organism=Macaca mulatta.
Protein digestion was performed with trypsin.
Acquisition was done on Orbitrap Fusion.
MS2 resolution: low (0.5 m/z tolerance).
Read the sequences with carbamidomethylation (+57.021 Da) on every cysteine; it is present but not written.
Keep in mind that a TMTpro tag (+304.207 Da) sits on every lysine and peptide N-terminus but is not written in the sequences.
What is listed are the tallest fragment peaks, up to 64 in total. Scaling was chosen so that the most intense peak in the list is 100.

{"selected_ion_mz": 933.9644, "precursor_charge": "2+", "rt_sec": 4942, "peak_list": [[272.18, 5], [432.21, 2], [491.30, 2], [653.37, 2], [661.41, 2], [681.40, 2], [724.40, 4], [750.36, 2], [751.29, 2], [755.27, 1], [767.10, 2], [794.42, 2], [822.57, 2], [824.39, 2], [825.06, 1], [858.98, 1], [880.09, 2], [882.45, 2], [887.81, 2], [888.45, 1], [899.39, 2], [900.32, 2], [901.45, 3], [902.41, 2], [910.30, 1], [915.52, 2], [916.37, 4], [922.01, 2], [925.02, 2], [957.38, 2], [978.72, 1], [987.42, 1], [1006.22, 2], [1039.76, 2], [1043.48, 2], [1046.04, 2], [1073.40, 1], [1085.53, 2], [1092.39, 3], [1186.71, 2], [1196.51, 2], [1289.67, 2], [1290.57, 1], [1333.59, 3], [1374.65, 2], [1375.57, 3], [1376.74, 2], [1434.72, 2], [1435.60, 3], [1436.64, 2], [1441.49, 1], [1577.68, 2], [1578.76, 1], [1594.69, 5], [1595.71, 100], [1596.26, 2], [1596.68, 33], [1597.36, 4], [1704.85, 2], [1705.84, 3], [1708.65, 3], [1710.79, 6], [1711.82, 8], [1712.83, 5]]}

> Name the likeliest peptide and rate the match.
TATSEYQTFFDPR
Estimated confidence: very high
Alternatives: n/a

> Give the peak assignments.
272.18 y2, 794.42 b5, 925.02 p-H2O²⁺, 1333.59 b9, 1595.71 b11

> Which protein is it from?
Prothrombin (F2, A0A5F8AUQ8), residues 359 to 371; the same sequence is also encoded elsewhere (other genes: 1).

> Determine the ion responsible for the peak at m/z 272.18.
m/z 272.18 = y2; the last 2 residues (PR), charge 1+.

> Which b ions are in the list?
b5, b9 and b11.